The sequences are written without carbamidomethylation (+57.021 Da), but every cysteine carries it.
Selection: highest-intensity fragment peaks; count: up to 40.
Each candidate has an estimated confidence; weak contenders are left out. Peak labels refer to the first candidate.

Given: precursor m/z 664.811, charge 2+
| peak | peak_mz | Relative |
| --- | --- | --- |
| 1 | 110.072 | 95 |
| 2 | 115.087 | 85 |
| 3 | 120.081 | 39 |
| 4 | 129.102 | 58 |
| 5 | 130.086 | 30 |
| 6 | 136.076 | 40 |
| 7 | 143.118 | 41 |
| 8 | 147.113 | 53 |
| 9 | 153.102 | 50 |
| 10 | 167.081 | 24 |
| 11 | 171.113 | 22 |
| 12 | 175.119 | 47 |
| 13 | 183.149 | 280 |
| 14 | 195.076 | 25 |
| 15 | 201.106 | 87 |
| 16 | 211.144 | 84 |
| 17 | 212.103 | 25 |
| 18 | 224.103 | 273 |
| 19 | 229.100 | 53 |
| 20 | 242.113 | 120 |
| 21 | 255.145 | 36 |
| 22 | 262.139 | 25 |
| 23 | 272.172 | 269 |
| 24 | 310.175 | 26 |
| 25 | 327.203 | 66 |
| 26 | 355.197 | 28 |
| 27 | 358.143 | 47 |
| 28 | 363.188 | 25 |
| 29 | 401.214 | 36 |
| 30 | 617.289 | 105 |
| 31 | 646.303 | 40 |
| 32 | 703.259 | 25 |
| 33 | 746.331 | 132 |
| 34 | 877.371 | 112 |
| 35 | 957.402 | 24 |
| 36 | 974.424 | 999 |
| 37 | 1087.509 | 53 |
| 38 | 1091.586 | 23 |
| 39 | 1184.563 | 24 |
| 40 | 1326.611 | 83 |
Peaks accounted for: y1 = 175.119, y2 = 272.172, y3 = 401.214, y5 = 617.289, y6 = 746.331, y7 = 877.371, y8 = 974.424, y9 = 1087.509, y10 = 1184.563, b3 = 242.113, b4 = 355.197, y2-NH3 = 255.145, y8-NH3 = 957.402, b3-H2O = 224.103, a4 = 327.203, internal PL-CO = 183.149, internal PM-CO = 201.106, internal PL = 211.144, internal PM = 229.100, internal PME = 358.143, internal PMESEE = 703.259
Likeliest peptide: GSPLPMESEEPR
Confidence: very high
Modified residues: none
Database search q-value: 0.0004
Source protein: Mediator of DNA damage checkpoint protein 1 (LOC118266838, A0A9R0E560)
Location: 1159-1170
Protein's organism: Spodoptera frugiperda
Neutral mass: 1327.607 Da

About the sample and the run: The study covers Spodoptera frugiperda and Trichoplusia ni. Sample conditions: strain: Sf21; material: cells; extract: tryptic peptides, high pH reversed-phase prefractionated; method: MaxQuant Andromeda peak list, HCD FTMS. The peptides come from proteins digested with trypsin. The peak lists were processed by MaxQuant, which moves fragments of known charge to their 1+ m/z.